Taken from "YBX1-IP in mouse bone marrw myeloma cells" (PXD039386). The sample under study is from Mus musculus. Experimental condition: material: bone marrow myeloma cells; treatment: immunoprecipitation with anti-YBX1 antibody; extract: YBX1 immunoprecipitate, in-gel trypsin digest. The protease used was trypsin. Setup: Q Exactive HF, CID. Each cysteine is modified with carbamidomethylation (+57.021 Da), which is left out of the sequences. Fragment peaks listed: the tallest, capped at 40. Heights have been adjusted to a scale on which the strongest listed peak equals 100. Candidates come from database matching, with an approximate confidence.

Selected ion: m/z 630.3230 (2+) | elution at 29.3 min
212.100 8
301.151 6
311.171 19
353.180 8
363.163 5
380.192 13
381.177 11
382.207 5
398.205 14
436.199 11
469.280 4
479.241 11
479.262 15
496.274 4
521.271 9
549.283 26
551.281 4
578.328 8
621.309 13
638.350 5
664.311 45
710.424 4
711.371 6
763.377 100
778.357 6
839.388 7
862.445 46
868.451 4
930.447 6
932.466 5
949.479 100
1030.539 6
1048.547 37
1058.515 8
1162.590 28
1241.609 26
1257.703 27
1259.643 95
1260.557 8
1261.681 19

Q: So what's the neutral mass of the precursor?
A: 1258.631 Da [(m/z − 1.00728) × 2].

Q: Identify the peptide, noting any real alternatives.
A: PNVSVVDLTCR (confident, 99%)

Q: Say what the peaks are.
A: 212.100 = b2, 301.151 = internal-NVS, 311.171 = b3, 380.192 = b4-H2O, 381.177 = b4-NH3, 398.205 = b4, 436.199 = y3, 479.262 = b5-H2O, 549.283 = y4, 578.328 = b6-H2O, 664.311 = y5, 711.371 = b7, 763.377 = y6, 862.445 = y7, 949.479 = y8, 1030.539 = y9-H2O, 1048.547 = y9, 1162.590 = y10, 1259.643 = parent

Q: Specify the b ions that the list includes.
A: b2, b3, b4 and b7.

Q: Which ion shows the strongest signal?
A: m/z 763.377: y6, the last 6 residues (VDLTCR), charge 1+.

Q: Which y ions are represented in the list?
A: y3, y4, y5, y6, y7, y8, y9 and y10.